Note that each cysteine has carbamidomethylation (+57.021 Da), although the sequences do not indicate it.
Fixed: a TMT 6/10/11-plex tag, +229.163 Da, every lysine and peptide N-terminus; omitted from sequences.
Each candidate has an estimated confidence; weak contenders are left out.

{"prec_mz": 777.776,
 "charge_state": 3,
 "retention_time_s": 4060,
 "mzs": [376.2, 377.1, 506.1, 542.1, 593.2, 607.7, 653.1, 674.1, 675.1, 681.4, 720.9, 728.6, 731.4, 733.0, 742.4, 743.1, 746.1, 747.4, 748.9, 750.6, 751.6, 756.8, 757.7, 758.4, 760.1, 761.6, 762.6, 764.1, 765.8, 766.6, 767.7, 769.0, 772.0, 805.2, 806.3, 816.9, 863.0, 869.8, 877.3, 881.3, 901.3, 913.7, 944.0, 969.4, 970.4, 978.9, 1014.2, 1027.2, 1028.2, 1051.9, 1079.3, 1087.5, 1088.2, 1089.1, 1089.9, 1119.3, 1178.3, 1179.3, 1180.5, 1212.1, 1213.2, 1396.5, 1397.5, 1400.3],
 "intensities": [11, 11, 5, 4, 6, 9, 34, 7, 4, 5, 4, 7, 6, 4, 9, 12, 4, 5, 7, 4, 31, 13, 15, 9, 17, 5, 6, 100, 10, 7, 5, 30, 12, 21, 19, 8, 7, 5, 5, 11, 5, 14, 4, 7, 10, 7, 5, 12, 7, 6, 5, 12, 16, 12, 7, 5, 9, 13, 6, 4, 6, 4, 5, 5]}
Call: YISPDAAKPIPITEAMR (confidence 99%)
Mods: only the fixed ones
Bond coverage: 7 of 16
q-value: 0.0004
From protein: A-kinase anchor protein 10, mitochondrial (Akap10, O88845)
Residues: 305-321
Observed mass: 2330.306 Da
Peak annotations:
- y9, 1027.2
- y12++, 764.1
- y14++, 869.8
- y16++, 970.4
- b3, 593.2
- b5, 805.2
- b8++, 653.1
- b10++, 757.7
- b12++, 863.0
- b16++, 1079.3
- b13++ or y15++, 913.7
- precursor-H2O+++, 772.0
- y9 13C, 1028.2

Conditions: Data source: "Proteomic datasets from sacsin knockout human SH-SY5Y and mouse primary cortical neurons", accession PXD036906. This one is from Mus musculus. Digestion of the proteins employed trypsin. Fragmentation: CID. Fragment masses are of low resolution, good to about 0.5 m/z.